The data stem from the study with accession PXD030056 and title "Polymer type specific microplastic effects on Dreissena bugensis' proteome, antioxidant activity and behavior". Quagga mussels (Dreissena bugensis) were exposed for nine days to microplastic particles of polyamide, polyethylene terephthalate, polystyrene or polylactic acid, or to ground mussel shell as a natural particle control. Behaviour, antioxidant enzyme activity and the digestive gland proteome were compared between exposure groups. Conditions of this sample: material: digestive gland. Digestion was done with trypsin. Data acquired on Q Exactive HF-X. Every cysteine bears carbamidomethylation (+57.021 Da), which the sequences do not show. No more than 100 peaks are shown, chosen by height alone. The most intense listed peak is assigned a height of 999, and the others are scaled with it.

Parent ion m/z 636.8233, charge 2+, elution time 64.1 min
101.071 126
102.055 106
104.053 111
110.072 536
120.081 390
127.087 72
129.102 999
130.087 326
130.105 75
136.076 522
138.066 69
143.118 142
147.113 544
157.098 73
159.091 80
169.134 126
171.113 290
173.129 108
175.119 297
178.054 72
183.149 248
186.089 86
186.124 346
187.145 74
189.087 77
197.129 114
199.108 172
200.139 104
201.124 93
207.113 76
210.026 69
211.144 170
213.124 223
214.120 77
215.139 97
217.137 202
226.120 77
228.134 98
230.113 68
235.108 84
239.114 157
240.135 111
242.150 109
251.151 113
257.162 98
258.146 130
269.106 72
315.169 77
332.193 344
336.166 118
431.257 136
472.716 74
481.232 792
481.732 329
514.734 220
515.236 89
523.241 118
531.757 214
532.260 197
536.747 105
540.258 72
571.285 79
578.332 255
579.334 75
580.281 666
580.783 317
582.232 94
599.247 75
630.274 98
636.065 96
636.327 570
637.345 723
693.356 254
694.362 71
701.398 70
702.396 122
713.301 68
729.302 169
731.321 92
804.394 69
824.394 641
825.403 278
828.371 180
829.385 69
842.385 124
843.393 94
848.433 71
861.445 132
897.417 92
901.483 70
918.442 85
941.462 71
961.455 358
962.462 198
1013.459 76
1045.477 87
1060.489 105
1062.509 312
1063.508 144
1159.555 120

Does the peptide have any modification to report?
Negative.

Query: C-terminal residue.
It is lysine (K).

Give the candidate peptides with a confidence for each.
IPTHMDFVGQK
Est. probability: 99%

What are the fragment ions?
101.071 is immonium Q, 104.053 is immonium M, 110.072 is immonium H, 120.081 is immonium F, 129.102 is y1-H2O, 130.087 is y1-NH3, 130.105 is y1-H2O 13C, 147.113 is y1, 157.098 is int(VG), 171.113 is int(PT-CO), 183.149 is a2, 186.089 is int(GQ), 199.108 is int(PT), 211.144 is b2, 239.114 is int(TH), 257.162 is y2-H2O, 258.146 is y2-NH3, 269.106 is int(HM), 315.169 is y3-NH3, 332.193 is y3, 336.166 is int(PTH), 431.257 is y4, 472.716 is y8-NH3++, 481.232 is y8++, 481.732 is y8++ 13C, 523.241 is y9-NH3++, 531.757 is y9++, 532.260 is y9++ 13C, 578.332 is y5, 579.334 is y5 13C, 582.232 is int(PTHMD), 693.356 is y6, 694.362 is y6 13C, 729.302 is int(PTHMDF), 824.394 is y7, 825.403 is y7 13C, 842.385 is b7, 843.393 is b7 13C, 941.462 is b8, 961.455 is y8, 962.462 is y8 13C, 1045.477 is y9-NH3, 1062.509 is y9, 1063.508 is y9 13C, 1159.555 is y10

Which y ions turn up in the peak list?
y1, y3, y4, y5, y6, y7, y8, y9 and y10.

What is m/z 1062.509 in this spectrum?
m/z 1062.509 is labelled y9, which refers to the last 9 residues (THMDFVGQK), charge 1+.

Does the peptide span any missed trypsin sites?
No, none.

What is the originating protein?
Signal peptidase complex subunit 1 (DPMN_119604, A0A9D4JS31, Dreissena polymorpha), residues 14 to 24.